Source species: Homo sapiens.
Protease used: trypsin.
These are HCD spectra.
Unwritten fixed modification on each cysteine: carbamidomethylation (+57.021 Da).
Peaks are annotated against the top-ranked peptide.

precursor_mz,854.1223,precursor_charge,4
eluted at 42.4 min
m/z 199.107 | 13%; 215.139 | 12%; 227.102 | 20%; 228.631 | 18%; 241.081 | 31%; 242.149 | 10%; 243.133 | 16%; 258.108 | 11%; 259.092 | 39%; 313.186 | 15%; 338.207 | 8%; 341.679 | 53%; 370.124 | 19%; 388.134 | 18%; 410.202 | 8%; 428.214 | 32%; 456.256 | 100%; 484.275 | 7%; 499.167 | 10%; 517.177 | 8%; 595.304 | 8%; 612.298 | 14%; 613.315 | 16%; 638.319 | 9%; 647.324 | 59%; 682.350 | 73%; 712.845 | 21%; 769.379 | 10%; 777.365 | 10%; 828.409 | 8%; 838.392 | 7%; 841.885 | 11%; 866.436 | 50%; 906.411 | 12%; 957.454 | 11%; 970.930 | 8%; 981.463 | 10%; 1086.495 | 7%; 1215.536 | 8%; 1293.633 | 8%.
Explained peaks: 456.26 (y4); 228.63 (y4++); 682.35 (y6); 341.68 (y6++); 769.38 (y7); 866.44 (y8); 981.46 (y9); 1293.63 (y12); 647.32 (y12++); 712.85 (y13++); 777.37 (y14++); 841.89 (y15++); 906.41 (y16++); 970.93 (y17++); 243.13 (b2); 484.28 (b4); 613.32 (b5); 828.41 (b7); 957.45 (b8); 1086.50 (b9); 1215.54 (b10); 638.32 (y12-H2O++); 338.21 (b3-H2O); 595.30 (b5-H2O); 215.14 (a2); 199.11 (internal PE-CO); 227.10 (internal PE); 241.08 (internal EE-H2O); 242.15 (internal LQ); 258.11 (internal QE); 259.09 (internal EE); 313.19 (internal PSK); 370.12 (internal EEE-H2O); 388.13 (internal EEE); 428.21 (internal PSKD); 517.18 (internal EEEE); 612.30 (internal PSKDPS)
Interpretation: ELLQESQEEEEEEEEEMPSKDPSPEPPSR - 99%
Molecular formula: C140H217N35O62S; Calculated monoisotopic mass: 3412.4624 Da; Precursor mass error: -0.7 ppm; Intensity explained: 97%; Protein: Prolyl 3-hydroxylase 3 (P3H3, Q8IVL6); Residues: 689-717; Order taken from the database: E1-L2, L3-Q4, S6-Q7, P18-K20, P24-E25, P26-R29